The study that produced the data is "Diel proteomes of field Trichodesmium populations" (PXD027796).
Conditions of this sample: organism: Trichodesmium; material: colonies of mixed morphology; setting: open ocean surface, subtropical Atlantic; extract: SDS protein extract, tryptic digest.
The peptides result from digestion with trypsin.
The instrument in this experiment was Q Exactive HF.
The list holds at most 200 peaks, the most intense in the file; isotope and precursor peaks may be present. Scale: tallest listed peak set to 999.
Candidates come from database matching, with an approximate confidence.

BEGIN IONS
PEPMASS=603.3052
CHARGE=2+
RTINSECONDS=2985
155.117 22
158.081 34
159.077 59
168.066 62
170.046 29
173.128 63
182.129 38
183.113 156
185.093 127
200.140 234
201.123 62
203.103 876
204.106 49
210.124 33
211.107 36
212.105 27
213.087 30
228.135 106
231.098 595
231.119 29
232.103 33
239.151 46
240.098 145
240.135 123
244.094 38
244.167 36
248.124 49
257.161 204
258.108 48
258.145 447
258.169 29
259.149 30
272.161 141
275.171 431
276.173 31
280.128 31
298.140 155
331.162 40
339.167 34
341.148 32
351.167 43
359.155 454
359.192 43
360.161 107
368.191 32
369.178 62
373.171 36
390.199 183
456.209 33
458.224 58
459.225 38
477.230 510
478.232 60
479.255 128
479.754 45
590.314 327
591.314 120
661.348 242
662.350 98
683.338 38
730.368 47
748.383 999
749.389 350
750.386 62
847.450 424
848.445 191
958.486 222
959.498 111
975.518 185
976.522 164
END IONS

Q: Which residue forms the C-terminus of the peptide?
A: K (lysine).

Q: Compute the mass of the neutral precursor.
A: 1204.596 Da = 2 × (m/z − 1.00728).

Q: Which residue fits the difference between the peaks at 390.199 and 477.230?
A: The gap equals 87.031 and corresponds to serine (S), which has a residue mass of 87.032.

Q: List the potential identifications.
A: TEQVSALSDQK
ID confidence: 0.99

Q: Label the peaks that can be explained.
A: 159.077 = internal SA, 173.128 = internal LS-CO, 183.113 = internal LS-H2O, 200.140 = internal QV-CO, 201.123 = internal LS, 203.103 = a2+, 204.106 = a2+ M+1, 213.087 = b2-H2O+, 228.135 = internal QV, 231.098 = b2+, 232.103 = b2+ M+1, 240.098 = internal EQ-H2O, 244.094 = internal DQ, 257.161 = y2-H2O+, 258.108 = internal EQ, 258.145 = y2-NH3+, 259.149 = y2-NH3+ M+1, 272.161 = internal SAL, 275.171 = y2+, 276.173 = y2+ M+1, 331.162 = a3+, 341.148 = b3-H2O+, 359.155 = b3+, 359.192 = internal SALS, 360.161 = b3+ M+1, 373.171 = y3-NH3+, 390.199 = y3+, 458.224 = b4+, 459.225 = b4+ M+1, 477.230 = y4+, 478.232 = y4+ M+1, 479.255 = y9-H2O++, 479.754 = y9-H2O++ M+1, 590.314 = y5+, 591.314 = y5+ M+1, 661.348 = y6+, 662.350 = y6+ M+1, 730.368 = y7-H2O+, 748.383 = y7+, 749.389 = y7+ M+1, 750.386 = y7+ M+2, 847.450 = y8+, 958.486 = y9-NH3+, 975.518 = y9+, 976.522 = y9+ M+1

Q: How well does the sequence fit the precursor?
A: The mass error is +1.9 ppm, as the calculated m/z is 603.3040.

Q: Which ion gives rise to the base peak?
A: m/z 748.383, ion y7+, the last 7 residues (SALSDQK), charge 1+.

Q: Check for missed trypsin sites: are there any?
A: No site was missed.

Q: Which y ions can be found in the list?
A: y2, y3, y4, y5, y6, y7, y8 and y9.